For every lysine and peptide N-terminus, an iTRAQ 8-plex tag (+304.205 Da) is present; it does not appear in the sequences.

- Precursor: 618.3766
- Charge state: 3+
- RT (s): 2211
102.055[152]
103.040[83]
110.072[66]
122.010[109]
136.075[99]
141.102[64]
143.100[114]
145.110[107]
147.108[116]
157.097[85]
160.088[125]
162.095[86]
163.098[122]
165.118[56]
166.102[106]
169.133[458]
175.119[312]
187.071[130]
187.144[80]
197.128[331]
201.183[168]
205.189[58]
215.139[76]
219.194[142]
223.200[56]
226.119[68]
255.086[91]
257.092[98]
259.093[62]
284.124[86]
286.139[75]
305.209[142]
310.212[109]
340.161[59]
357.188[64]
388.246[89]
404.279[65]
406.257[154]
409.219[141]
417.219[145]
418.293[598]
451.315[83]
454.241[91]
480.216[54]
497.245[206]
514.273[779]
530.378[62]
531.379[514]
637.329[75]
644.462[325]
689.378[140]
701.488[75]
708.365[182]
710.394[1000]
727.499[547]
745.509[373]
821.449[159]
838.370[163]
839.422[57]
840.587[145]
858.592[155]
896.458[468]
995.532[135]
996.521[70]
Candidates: {"LLITIVGEPVPGANR": "99%"}
Elemental formula: C77[13C]7H145N22[15N]O23; Precursor mass error: -0.5 ppm; Share of listed intensity explained: 67%; Cleavages seen: 11 of 14; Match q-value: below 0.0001; Organism: Acanthochromis polyacanthus
Labelled peaks: 102.06 imm(E), 157.10 internal-VG, 169.13 internal-PV-CO, 175.12 y1, 187.07 internal-GE, 187.14 internal-IT-CO, 197.13 internal-PV, 215.14 internal-IT, 226.12 internal-PGA, 284.12 internal-GEP, 286.14 internal-VGE, 305.21 cleaved tag, 340.16 internal-PGAN, 417.22 y4, 418.29 b1, 497.25 y5-NH3, 514.27 y5, 531.38 b2, 644.46 b3, 710.39 y7, 727.50 b4-H2O, 745.51 b4, 839.42 y8, 840.59 b5-H2O, 858.59 b5, 896.46 y9, 995.53 y10

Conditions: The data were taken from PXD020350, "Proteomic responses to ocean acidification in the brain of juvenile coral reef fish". The biological source of the sample is Acanthochromis polyacanthus. Whole brain proteins from AllPrep flow-through, acetone precipitated, urea lysis, trypsin digestion, Sep-Pak desalting, iTRAQ 8-plex labelling of pooled samples, SCX fractionation into 15 fractions, nanoLC-MS/MS on Q Exactive HF, positive mode, top-10 HCD, three technical replicates. Conditions of this sample: material: whole brain; time: juvenile, 5 weeks old; extract: protein, tryptic peptides, SCX fractionated; mixed channels: control and elevated CO2 (short-term, long-term, inter-generational) for sensitive and tolerant parental phenotypes. Cleaved with trypsin. The mass spectrometer was Q Exactive HF.